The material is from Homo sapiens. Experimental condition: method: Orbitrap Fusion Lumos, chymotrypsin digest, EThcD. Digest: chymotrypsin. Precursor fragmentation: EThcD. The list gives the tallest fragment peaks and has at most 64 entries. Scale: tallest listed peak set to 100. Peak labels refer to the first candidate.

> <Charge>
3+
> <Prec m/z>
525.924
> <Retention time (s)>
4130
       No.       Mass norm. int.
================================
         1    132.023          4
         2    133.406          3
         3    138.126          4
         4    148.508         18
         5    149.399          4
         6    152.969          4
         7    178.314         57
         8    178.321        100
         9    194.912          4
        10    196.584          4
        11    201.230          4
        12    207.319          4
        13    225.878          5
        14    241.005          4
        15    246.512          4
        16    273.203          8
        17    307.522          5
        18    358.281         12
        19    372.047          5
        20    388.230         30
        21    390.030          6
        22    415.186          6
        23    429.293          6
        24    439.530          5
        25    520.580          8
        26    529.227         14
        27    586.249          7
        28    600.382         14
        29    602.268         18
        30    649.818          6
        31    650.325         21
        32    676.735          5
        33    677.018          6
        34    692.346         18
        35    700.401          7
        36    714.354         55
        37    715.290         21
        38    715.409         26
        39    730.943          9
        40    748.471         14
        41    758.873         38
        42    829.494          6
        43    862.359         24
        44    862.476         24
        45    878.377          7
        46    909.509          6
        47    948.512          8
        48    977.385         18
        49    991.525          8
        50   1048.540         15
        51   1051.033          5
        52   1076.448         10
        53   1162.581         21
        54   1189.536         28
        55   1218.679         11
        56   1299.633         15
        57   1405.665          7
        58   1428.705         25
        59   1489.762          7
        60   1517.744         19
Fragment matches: 602.268 y5, 878.377 y7, 415.186 z3, 529.227 z4, 586.249 z5, 715.290 z6, 862.359 z7, 977.385 z8, 1076.448 z9, 1189.536 z10, 273.203 c2, 388.230 c3, 600.382 c5, 715.409 c6, 862.476 c7, 991.525 c8, 1048.540 c9, 1162.581 c10, 1299.633 c11, 650.325 c11++, 714.354 c12++
Proposed peptide: RVDLVDFEGNHQF
Chance of being right: 99%
Molecular formula: C70H102N20O22
Calculated monoisotopic mass: 1574.7478 Da
Cleavages seen: 11 of 12
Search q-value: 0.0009
Organism: Homo sapiens
Neutral mass: 1574.750 Da
Residues the ladder does not order: R1-V2